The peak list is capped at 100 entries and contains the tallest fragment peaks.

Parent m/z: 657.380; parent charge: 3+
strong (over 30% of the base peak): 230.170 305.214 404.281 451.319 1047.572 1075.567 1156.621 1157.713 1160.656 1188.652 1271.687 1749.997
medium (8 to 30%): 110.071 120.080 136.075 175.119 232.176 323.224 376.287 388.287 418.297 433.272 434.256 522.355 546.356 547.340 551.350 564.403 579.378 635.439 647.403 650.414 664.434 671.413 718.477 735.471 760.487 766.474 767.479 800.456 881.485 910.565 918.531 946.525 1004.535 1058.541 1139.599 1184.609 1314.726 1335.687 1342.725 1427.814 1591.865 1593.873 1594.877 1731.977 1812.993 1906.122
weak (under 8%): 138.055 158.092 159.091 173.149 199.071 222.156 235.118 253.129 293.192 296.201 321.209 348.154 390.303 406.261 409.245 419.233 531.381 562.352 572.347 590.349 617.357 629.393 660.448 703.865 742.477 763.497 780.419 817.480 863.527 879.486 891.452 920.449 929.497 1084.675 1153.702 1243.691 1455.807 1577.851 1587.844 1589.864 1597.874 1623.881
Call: [+304.2071]-RQVEEEIM[+15.9949]ALK[+304.2071], probability 0.98
Modifications: a TMTpro tag on the N-terminus, oxidation on M8 and a TMTpro tag on K11 | Chemical formula: C73[13C]14H150N18[15N]4O26S | Intensity explained: 37% | Backbone bonds with an ion: 7 of 10 | Protein: Plectin (Plec, Q9QXS1) | Residues: 2066-2076 | Measured neutral mass: 1969.118 Da
Peak assignments:
451.32,y1
564.40,y2
635.44,y3
817.48,b4
409.25,b4++
946.53,b5
1075.57,b6
1188.65,b7
1335.69,b8
703.87,b9++
718.48,y4-CH4SO
572.35,b2-NH3
671.41,b3-NH3
800.46,b4-NH3
929.50,b5-NH3
1058.54,b6-NH3
1271.69,b8-CH4SO
1342.73,b9-CH4SO
1455.81,b10-CH4SO
660.45,a3
918.53,a5
1047.57,a6
1160.66,a7
305.21,intact tag

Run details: Sample species: Mus musculus. The sample: material: chondrocytes; extract: total protein (unenriched); fraction: 11. Proteolysis was carried out with trypsin. Instrument of acquisition: Orbitrap Fusion Lumos.